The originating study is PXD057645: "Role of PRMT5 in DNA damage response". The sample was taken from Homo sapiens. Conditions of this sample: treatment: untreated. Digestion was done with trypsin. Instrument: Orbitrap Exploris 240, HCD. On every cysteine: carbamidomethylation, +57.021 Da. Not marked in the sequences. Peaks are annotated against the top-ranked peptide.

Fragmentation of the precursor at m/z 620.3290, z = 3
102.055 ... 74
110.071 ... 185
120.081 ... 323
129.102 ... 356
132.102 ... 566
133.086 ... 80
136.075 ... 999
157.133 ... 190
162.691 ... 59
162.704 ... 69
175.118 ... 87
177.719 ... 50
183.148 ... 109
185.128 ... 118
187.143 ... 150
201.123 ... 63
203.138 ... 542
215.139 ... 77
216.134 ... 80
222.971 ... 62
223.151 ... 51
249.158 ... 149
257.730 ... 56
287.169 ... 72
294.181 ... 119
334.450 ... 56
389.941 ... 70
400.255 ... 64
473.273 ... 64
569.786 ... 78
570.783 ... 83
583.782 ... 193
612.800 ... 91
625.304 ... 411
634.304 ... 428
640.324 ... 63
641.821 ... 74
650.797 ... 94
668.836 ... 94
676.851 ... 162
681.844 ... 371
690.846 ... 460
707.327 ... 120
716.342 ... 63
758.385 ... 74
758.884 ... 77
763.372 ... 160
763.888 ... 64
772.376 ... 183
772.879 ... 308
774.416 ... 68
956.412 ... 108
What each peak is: y1 +L 132.102 | y2 +A 203.138 | b2 +SK 216.134 | b3 +A 287.169 | b4 +L 400.255 | b9 956.412 | b11^2+ +PI 583.782 | b12^2+ +T 634.304 | b13^2+ +L 690.846 | b14^2+ +Y 772.376 | y2-H2O 185.128 | b12-H2O^2+ 625.304 | b13-H2O^2+ 681.844 | b14-H2O^2+ 763.372 | int(IT-CO) 187.143 | int(IT) 215.139 | immonium H 110.071 | immonium Y 136.075 | b14^2+ isotope 772.879
Sequence: SKALGSDHCPITLYLAL (almost certain, 99%)
Calculated mass: 1857.9659 Da | Mass error: -0.4 ppm | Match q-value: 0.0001 | Source protein: DNA repair nuclease/redox regulator APEX1 (APEX1, P27695) | Protein positions: 302-318 | Measured neutral mass: 1857.965 Da | Order not fixed by the main ion series: S1-K2, G5-C9, P10-I11